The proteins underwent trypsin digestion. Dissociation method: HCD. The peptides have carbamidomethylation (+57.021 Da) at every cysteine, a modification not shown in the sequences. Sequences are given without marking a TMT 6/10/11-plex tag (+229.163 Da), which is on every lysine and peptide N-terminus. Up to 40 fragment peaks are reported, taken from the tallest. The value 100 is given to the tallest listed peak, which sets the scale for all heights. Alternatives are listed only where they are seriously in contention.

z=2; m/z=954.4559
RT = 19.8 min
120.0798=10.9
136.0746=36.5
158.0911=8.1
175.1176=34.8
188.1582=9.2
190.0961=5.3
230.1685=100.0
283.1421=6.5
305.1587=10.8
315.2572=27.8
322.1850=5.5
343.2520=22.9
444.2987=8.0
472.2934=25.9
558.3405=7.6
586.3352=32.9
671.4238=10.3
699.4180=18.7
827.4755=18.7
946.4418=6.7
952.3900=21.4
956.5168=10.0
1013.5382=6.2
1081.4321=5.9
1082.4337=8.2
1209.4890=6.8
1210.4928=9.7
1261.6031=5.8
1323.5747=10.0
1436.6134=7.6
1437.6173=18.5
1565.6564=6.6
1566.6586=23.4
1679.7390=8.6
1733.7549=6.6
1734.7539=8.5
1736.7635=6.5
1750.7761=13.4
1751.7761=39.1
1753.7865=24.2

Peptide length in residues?
13 amino acid residues.

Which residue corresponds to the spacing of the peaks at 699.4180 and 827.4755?
The two peaks differ by 128.0575; this matches glutamine (Q), residue mass 128.0586.

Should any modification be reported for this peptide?
No.

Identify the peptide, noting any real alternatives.
IENLQEGCSYYFR
Posterior probability: 0.99

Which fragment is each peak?
175.1176: y1, 322.1850: y2, 952.3900: y7, 1081.4321: y8, 1209.4890: y9, 1436.6134: y11, 1565.6564: y12, 343.2520: b1, 472.2934: b2, 586.3352: b3, 699.4180: b4, 827.4755: b5, 956.5168: b6, 1013.5382: b7, 158.0911: y1-17, 305.1587: y2-17, 315.2572: a1, 444.2987: a2, 558.3405: a3, 671.4238: a4, 120.0798: immonium F, 136.0746: immonium Y, 230.1685: tag ion, 1210.4928: y9 isotope

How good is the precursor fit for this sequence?
The error is -6.0 ppm relative to the theoretical m/z of 954.4616.